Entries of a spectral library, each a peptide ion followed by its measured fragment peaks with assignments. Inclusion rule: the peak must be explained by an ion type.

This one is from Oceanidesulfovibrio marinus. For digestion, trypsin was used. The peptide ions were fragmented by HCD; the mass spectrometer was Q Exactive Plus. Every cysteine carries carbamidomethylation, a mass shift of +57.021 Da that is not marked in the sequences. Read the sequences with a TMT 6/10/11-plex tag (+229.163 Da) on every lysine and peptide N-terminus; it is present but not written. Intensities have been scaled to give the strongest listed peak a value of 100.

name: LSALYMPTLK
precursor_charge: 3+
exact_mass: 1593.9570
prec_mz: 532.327
#Ion m/z,Abund,assignment
104.053,61,Imm-M
136.075,94,Imm-Y
171.112,16,int. PT-CO
181.097,11,int. PT-H2O
199.107,19,int. PT
230.170,16,cleaved tag
343.253,7,b(1)
344.233,40,y(4) 2+
376.275,53,y(1)
430.285,5,b(2)
473.327,5,a(3)
489.359,45,y(2)
501.322,32,b(3)
586.415,8,a(4)
590.406,41,y(3)
614.406,100,b(4)
669.448,12,y(4)-H2O
687.459,83,y(4)
749.475,11,a(5)
777.469,88,b(5)
908.510,15,b(6)
Confidence: very strong, 99%

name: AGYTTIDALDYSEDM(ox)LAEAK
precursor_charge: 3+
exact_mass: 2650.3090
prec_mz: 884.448
#Ion m/z,Abund,assignment
136.076,52,Imm-Y
229.118,13,int. ID
230.170,32,cleaved tag
251.102,10,int. YS
263.069,17,int. DM(ox)
300.155,12,int. IDA
332.108,12,int. SED
376.275,100,y(1)
415.182,14,int. DALD
447.312,96,y(2)
479.144,11,int. SEDM(ox)
511.771,31,y(7) 2+
521.292,12,b(3)
558.344,10,y(3)-H2O
576.355,86,y(3)
622.339,16,b(4)
647.392,96,y(4)
723.387,29,b(5)
760.476,30,y(5)
836.471,30,b(6)
951.497,37,b(7)
958.541,10,y(7)-CH4SO
1022.536,52,b(8)
1135.619,27,b(9)
1250.647,42,b(10)
1413.708,13,b(11)
Confidence: very strong, 99%

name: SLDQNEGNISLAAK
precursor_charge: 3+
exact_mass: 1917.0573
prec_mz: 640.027
#Ion m/z,Abund,assignment
230.170,46,cleaved tag
376.275,76,y(1)
447.312,86,y(2)
518.349,100,y(3)
545.314,25,b(3)
631.435,32,y(4)
673.372,27,b(4)
718.466,69,y(5)
916.454,23,b(6)
1087.519,40,b(8)
Confidence: very strong, 99%

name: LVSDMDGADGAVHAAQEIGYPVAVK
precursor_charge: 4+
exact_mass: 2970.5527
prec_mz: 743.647
#Ion m/z,Abund,assignment
110.072,10,Imm-H
136.076,100,Imm-Y
169.133,54,int. PV-CO
197.128,36,int. PV
230.170,24,cleaved tag
268.165,19,int. PVA
343.254,9,b(1)
371.754,53,y(5) 2+
376.275,55,y(1)
475.344,42,y(2)
546.381,80,y(3)
644.381,12,b(4)
645.448,20,y(4)
749.362,11,b(13) 2+
784.882,14,b(14) 2+
820.400,15,b(15) 2+
884.431,20,b(16) 2+
948.952,38,b(17) 2+
1005.490,9,b(18) 2+
1034.005,42,b(19) 2+
1115.536,11,b(20) 2+
1360.660,9,b(12)
Confidence: very strong, 99%